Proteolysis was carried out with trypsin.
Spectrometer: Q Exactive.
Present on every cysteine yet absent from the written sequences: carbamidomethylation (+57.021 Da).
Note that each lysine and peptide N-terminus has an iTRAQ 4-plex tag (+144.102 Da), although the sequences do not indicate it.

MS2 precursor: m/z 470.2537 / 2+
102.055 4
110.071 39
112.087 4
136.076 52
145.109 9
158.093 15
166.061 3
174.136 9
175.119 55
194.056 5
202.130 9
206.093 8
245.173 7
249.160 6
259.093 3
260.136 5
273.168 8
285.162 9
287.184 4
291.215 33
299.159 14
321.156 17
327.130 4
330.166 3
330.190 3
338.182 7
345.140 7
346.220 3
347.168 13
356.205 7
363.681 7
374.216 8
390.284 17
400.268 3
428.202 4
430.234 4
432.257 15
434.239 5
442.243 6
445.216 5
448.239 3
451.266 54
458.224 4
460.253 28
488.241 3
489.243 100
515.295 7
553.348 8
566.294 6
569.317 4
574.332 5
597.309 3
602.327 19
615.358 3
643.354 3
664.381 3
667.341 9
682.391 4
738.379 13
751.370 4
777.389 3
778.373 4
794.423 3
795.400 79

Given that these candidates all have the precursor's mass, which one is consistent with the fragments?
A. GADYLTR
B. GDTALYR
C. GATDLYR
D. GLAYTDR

Candidate C: GATDLYR. The number of matched b and y ions is 5 for A, 7 for B, 11 for C and 3 for D.

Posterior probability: 99%
Identified fragments: 175.119 [y1 +R] | 338.182 [y2 +Y] | 451.266 [y3 +L] | 566.294 [y4 +D] | 667.341 [y5 +T] | 738.379 [y6 +A] | 202.130 [b1 +G] | 273.168 [b2 +A] | 374.216 [b3 +T] | 489.243 [b4 +D] | 602.327 [b5 +L] | 158.093 [y1-NH3] | 321.156 [y2-NH3] | 434.239 [y3-NH3] | 356.205 [b3-H2O] | 174.136 [a1] | 245.173 [a2] | 346.220 [a3] | 574.332 [a5] | 330.166 [internal TDL] | 112.087 [Imm-R-NH3] | 136.076 [Imm-Y] | 145.109 [tag ion]